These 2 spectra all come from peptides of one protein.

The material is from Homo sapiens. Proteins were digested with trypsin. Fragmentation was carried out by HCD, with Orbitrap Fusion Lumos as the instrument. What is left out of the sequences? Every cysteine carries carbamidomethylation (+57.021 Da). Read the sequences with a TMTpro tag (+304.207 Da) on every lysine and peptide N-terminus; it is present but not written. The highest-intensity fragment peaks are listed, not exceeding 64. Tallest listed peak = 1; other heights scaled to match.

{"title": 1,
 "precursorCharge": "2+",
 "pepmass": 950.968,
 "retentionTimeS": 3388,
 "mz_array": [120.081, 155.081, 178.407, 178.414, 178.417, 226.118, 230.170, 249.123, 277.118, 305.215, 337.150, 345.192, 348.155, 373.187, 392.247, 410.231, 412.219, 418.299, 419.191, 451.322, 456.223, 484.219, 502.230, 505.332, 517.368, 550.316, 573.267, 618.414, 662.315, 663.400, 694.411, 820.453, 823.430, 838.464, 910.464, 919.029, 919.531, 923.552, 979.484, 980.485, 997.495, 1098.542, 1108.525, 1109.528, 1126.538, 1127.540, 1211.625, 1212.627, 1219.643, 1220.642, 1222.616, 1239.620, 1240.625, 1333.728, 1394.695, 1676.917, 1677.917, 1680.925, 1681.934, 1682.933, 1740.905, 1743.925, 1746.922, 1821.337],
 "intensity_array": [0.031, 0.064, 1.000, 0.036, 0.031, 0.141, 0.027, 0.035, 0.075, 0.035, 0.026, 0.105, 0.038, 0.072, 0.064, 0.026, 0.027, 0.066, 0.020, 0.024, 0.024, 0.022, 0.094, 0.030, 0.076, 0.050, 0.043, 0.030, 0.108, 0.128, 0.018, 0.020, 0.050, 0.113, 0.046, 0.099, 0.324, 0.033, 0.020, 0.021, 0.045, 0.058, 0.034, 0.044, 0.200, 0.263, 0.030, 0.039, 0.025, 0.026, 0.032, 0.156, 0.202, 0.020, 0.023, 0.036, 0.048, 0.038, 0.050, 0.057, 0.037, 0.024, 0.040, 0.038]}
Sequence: SGTICSSELPGAFEAA (confidence 99%)
Peak labels: {"120.081": "imm. F", "305.215": "whole tag", "392.247": "b1", "419.191": "y4-H2O", "550.316": "b3", "662.315": "y7", "663.400": "b4", "823.430": "b5", "910.464": "b6", "979.484": "b7-H2O", "980.485": "b7-H2O M+1", "997.495": "b7", "1098.542": "a8", "1108.525": "b8-H2O", "1109.528": "b8-H2O M+1", "1126.538": "b8", "1127.540": "b8 M+1", "1211.625": "a9", "1212.627": "a9 M+1", "1239.620": "b9", "1240.625": "b9 M+1"}

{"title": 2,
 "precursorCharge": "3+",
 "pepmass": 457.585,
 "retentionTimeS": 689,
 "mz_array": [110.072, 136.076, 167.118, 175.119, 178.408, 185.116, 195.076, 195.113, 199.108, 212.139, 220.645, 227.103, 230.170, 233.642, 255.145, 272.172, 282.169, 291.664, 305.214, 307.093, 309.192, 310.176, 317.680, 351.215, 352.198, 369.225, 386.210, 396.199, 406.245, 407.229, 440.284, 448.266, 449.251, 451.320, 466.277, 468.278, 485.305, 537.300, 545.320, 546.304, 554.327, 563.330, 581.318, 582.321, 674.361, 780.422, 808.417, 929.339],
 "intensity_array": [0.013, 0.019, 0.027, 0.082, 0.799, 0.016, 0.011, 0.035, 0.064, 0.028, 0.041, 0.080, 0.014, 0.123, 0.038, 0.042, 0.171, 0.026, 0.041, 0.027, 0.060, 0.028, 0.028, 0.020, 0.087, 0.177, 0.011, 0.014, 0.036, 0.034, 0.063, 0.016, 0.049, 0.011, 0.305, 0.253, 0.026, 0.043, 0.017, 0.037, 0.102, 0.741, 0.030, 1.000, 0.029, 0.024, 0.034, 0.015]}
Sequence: YNPEPPPPR (confidence 99%)
Peak labels: {"136.076": "imm. Y", "167.118": "internal PP-CO", "175.119": "y1", "185.116": "y3(2+)", "195.113": "internal PP", "199.108": "internal PE-CO", "227.103": "internal PE", "233.642": "y4(2+)", "255.145": "y2-NH3", "272.172": "y2", "282.169": "y5(2+)", "305.214": "whole tag", "351.215": "y3-H2O", "352.198": "y3-NH3", "369.225": "y3", "386.210": "y7-H2O(2+)", "440.284": "a1", "448.266": "y4-H2O", "449.251": "y4-NH3", "466.277": "y4", "468.278": "b1", "546.304": "y5-NH3", "554.327": "a2", "563.330": "y5", "582.321": "b2", "674.361": "y6-H2O", "780.422": "a4", "808.417": "b4"}

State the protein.
Calpain small subunit 1 (CAPNS1, P04632).

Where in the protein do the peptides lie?
YNPEPPPPR (76-84), SGTICSSELPGAFEAA (186-201).

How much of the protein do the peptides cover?
9% coverage, from 25 of 268 residues.